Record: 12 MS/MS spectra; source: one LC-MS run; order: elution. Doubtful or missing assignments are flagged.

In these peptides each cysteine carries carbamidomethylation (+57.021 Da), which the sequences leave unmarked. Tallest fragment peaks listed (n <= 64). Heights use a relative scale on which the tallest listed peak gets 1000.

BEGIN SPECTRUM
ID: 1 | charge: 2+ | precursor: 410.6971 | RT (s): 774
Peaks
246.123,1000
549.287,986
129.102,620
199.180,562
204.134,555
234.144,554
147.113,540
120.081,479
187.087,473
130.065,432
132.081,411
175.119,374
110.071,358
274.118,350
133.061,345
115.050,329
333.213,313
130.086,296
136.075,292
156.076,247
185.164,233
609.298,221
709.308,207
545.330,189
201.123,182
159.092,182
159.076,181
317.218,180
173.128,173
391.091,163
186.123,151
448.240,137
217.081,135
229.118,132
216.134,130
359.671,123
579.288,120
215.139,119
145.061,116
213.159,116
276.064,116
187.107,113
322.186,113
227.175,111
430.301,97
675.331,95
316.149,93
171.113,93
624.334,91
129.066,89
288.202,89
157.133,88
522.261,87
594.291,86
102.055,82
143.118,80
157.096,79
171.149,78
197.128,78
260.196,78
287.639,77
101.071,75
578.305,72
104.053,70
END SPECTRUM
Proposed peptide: DCDLIGK, 98%
Backbone bonds with an ion: 5 of 6
What each peak is: y1-H2O (129.102); y1-NH3 (130.086); y1 (147.113); y2-H2O (186.123); y2-NH3 (187.107); y2 (204.134); b2 (276.064); y3 (317.218); b3 (391.091); y4 (430.301); y5 (545.330)

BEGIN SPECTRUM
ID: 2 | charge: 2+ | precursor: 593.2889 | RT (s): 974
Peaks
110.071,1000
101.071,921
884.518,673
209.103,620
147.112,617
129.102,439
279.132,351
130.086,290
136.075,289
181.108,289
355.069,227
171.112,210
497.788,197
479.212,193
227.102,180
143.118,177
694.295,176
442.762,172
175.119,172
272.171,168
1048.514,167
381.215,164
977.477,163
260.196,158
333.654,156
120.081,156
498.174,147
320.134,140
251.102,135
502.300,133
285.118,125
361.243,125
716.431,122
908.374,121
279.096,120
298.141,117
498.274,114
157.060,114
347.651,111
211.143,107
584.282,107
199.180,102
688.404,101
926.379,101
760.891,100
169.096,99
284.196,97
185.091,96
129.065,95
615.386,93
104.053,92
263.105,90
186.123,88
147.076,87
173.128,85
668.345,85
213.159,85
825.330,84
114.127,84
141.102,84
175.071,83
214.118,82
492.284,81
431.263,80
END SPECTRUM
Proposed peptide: HAECPVMTIK, 99%
Backbone bonds with an ion: 7 of 9
What each peak is: immonium M (104.053); immonium H (110.071); y1-H2O (129.102); y1-NH3 (130.086); y1 (147.112); a2 (181.108); b2 (209.103); y2 (260.196); b3-H2O (320.134); b6(2+) (347.651); y3 (361.243); y4 (492.284); b4 (498.174); precursor-H2O(2+) (584.282); y6 (688.404); b6 (694.295); b7 (825.330); b8-H2O (908.374); b8 (926.379); y8 (977.477); y9 (1048.514)

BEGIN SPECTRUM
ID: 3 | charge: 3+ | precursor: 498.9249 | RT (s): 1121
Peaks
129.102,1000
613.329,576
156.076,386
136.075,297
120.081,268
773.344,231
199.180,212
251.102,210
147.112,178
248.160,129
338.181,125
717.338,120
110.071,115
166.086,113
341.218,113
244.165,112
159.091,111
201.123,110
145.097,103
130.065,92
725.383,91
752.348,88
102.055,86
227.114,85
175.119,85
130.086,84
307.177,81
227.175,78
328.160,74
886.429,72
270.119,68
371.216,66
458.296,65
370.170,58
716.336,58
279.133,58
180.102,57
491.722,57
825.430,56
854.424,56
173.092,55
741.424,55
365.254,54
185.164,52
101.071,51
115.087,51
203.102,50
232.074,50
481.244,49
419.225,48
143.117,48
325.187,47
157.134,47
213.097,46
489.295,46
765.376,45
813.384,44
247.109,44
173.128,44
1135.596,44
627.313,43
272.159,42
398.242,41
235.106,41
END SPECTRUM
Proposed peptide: ACKPALESNYITK, 90%
Backbone bonds with an ion: 6 of 12
What each peak is: immonium E (102.055); y1-H2O (129.102); y1-NH3 (130.086); immonium Y (136.075); y1 (147.112); b2 (232.074); y2 (248.160); y6 (725.383); y7 (854.424); y10 (1135.596)

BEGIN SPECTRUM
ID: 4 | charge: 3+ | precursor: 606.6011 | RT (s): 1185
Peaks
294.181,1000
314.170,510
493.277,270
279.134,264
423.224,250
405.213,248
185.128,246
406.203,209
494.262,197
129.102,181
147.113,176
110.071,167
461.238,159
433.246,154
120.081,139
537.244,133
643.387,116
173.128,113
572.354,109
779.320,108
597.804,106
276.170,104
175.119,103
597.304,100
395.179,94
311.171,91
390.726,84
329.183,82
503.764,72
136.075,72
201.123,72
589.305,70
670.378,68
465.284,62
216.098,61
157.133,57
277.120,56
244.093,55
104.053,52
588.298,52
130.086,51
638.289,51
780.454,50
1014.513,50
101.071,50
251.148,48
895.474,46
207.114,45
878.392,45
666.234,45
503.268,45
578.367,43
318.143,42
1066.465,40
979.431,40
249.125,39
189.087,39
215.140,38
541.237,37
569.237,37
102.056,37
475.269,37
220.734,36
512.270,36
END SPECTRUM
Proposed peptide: AWHVGPTDSDNTMSSGR, 90%
Backbone bonds with an ion: 6 of 16
What each peak is: immonium M (104.053); immonium H (110.071); y1 (175.119); b3-H2O(2+) (189.087); b3 (395.179); y4 (406.203); y5 (537.244); y6 (638.289); b10 (1066.465)

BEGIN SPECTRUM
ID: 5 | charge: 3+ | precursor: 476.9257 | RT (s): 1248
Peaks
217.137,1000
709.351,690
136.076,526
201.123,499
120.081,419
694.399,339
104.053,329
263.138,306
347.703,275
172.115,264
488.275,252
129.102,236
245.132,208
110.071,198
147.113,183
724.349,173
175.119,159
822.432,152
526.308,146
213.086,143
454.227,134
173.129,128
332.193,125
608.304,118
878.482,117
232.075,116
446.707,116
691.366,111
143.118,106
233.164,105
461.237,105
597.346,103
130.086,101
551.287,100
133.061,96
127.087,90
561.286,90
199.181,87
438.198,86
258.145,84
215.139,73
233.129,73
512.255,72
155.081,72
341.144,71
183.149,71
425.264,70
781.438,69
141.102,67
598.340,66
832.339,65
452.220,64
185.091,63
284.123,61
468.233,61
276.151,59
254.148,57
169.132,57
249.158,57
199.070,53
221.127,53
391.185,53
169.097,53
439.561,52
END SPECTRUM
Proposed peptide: LPDAGPPSPATHLR, 99%
Backbone bonds with an ion: 8 of 13
What each peak is: immonium H (110.071); y1 (175.119); a2 (183.149); int(PDA) (284.123); int(PDAG) (341.144); y6(2+) (347.703); y3 (425.264); int(PDAGP) (438.198); b5 (454.227); y9(2+) (488.275); y4 (526.308); b6 (551.287); y5 (597.346); y6 (694.399); y7 (781.438); y8 (878.482)

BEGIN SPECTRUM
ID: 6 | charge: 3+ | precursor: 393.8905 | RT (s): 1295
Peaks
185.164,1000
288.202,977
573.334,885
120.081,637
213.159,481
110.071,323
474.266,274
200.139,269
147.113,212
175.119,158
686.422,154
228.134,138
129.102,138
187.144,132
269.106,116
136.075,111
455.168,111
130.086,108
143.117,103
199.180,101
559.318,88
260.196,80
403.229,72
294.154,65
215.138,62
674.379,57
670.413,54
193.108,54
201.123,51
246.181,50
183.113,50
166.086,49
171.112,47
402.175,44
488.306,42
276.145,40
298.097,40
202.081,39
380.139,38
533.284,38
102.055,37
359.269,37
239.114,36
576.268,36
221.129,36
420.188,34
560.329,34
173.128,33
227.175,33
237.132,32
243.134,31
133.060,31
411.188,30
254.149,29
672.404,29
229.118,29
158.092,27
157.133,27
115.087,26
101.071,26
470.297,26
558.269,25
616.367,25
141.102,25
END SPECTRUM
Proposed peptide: LVCHPLDVVK, 75%
What each peak is: immonium H (110.071); y1-H2O (129.102); y1-NH3 (130.086); y1 (147.113); y3(2+) (173.128); a2 (185.164); b2 (213.159); y2 (246.181); y6 (670.413)

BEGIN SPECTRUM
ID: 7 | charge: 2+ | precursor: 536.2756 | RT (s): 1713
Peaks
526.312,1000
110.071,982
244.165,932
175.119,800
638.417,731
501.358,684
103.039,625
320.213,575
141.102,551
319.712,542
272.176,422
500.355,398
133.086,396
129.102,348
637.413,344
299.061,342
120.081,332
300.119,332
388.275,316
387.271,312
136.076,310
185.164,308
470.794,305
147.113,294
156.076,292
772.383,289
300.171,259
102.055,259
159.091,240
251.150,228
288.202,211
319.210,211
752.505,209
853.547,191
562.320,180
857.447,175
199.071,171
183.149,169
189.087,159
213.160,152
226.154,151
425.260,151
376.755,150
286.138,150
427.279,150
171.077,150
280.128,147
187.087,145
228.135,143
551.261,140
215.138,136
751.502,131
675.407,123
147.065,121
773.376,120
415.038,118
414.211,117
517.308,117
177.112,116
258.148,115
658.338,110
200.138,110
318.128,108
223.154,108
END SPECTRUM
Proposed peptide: LWNIEGDPK, 90%
Backbone bonds with an ion: 4 of 8
What each peak is: immonium E (102.055); y1-H2O (129.102); y1 (147.113); immonium W (159.091); y2-H2O (226.154); y2 (244.165); a2 (272.176); b2 (300.171); b3 (414.211); y6 (658.338); y7 (772.383)

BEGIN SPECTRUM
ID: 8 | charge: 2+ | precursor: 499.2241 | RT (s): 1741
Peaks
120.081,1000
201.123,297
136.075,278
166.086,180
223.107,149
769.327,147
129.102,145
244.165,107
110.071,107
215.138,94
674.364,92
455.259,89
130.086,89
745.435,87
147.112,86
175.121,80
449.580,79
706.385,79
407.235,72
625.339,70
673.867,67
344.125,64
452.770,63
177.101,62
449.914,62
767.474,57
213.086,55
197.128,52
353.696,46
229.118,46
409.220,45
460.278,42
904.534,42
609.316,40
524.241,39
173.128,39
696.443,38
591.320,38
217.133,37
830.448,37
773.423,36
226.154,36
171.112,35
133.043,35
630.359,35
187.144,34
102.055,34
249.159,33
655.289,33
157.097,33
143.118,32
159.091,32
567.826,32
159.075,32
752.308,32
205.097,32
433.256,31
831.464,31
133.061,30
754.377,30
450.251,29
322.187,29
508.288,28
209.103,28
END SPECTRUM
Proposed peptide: DINMDSFR, 99%
Backbone bonds with an ion: 6 of 7
What each peak is: immonium F (120.081); y1 (175.121); a2 (201.123); b2 (229.118); y2 (322.187); y3 (409.220); y4 (524.241); y5 (655.289); y6-NH3 (752.308); y6 (769.327)
Another precursor seems to contribute: FPDMVHALKPNPK, 3+, precursor 498.60. Ions: y1 (147.112); y2 (244.165); y4 (455.259); y6 (696.443); y7 (767.474); y8 (904.534)

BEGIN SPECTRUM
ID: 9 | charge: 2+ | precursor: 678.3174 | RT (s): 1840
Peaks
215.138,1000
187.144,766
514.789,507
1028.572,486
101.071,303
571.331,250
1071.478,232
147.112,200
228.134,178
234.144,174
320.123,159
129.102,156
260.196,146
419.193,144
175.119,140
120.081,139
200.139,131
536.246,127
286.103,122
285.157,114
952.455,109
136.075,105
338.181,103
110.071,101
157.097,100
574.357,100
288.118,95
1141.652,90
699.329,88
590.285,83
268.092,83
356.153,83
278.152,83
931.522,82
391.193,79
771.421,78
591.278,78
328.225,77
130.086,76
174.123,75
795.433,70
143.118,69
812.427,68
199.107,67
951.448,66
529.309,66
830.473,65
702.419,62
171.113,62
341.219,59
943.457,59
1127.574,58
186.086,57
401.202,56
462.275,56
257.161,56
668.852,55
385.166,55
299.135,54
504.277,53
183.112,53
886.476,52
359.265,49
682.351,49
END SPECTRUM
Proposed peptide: VGQPDCEYFLK, 90%
Backbone bonds with an ion: 4 of 10
What each peak is: immonium Q (101.071); immonium F (120.081); a2 (129.102); y1-NH3 (130.086); immonium Y (136.075); y1 (147.112); b2 (157.097); a3 (257.161); y2 (260.196); b3 (285.157); y8(2+) (536.246); y8 (1071.478)

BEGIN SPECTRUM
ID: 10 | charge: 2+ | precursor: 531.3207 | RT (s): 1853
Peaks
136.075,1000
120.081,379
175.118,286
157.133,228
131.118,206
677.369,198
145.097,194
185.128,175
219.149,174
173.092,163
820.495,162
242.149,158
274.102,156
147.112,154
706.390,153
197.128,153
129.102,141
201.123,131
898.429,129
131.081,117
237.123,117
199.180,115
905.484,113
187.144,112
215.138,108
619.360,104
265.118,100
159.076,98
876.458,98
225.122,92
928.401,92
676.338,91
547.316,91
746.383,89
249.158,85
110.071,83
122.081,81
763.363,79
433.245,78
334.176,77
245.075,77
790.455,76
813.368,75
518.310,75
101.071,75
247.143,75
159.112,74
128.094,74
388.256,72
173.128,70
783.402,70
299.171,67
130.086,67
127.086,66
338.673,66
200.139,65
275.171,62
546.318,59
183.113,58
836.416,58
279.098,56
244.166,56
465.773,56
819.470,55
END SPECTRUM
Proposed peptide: LQGLYVIQK, 99%
Backbone bonds with an ion: 6 of 8
What each peak is: immonium Q (101.071); y1-H2O (129.102); y1-NH3 (130.086); immonium Y (136.075); y1 (147.112); b2-NH3 (225.122); b2 (242.149); y4(2+) (244.166); y2 (275.171); b3 (299.171); int(GLY) (334.176); y3 (388.256); int(GLYV) (433.245); y7 (820.495)

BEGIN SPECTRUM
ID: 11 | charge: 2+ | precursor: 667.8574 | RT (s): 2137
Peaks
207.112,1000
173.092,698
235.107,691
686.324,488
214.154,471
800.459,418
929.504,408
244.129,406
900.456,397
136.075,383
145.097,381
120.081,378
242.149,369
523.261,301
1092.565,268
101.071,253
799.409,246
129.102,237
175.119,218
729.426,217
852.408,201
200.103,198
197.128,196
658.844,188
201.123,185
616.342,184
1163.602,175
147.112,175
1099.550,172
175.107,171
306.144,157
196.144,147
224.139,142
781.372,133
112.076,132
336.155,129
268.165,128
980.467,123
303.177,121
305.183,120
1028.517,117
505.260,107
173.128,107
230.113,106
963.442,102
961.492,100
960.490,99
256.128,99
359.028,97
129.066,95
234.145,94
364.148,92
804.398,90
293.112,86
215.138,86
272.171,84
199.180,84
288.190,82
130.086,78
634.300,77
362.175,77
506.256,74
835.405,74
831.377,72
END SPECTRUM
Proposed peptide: QIIQAFEAEASK, 90%
Backbone bonds with an ion: 9 of 11
What each peak is: a1 (101.071); immonium F (120.081); y1-H2O (129.102); y1-NH3 (130.086); y1 (147.112); a2 (214.154); b2-H2O (224.139); y2 (234.145); b2 (242.149); y3 (305.183); y5 (505.260); y6 (634.300); precursor-H2O(2+) (658.844); y7 (781.372); y8 (852.408); y9-NH3 (963.442); y9 (980.467)

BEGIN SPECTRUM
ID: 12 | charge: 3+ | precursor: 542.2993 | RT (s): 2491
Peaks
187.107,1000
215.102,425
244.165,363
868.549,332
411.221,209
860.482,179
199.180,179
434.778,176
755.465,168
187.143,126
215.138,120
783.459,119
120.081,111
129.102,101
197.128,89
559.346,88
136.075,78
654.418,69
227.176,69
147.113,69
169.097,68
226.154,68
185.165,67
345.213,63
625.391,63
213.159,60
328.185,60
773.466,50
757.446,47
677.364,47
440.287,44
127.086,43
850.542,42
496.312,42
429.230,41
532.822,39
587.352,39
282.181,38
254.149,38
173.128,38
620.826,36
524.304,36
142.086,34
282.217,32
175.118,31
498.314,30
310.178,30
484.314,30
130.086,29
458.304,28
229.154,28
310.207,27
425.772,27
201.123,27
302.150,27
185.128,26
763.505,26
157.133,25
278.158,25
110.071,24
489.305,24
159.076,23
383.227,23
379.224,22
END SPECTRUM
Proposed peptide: ASILAQINHFGQTPK, 90%
Backbone bonds with an ion: 6 of 14
What each peak is: immonium H (110.071); immonium F (120.081); y1-H2O (129.102); y1-NH3 (130.086); y1 (147.113); b2 (159.076); y2-H2O (226.154); y2 (244.165); b3-H2O (254.149); y3-NH3 (328.185); y3 (345.213); y11(2+) (620.826); y6 (677.364)

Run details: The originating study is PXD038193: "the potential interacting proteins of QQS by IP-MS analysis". organism=Arabidopsis thaliana. The study looks for proteins that interact with QQS in Arabidopsis anthers at flower stages 12-15. Anthers from plants overexpressing tagged QQS (35S:QQS-Flag or 35S:QQS-GFP) and from wild type were immunoprecipitated with anti-FLAG or anti-GFP and analysed by MS. Wild type serves as the background control for each tag. Anthers at flower stages 12-15 were collected; proteins were immunoprecipitated via the FLAG or GFP tag and analysed by LC-MS/MS on an LTQ instrument. Sample conditions: material: anthers; time: flower stage 12-15; genotype: QQS overexpression (35S:QQS-Flag); extract: anti-FLAG immunoprecipitation. Proteins were digested with trypsin. MS/MS on LTQ, fragmentation by HCD.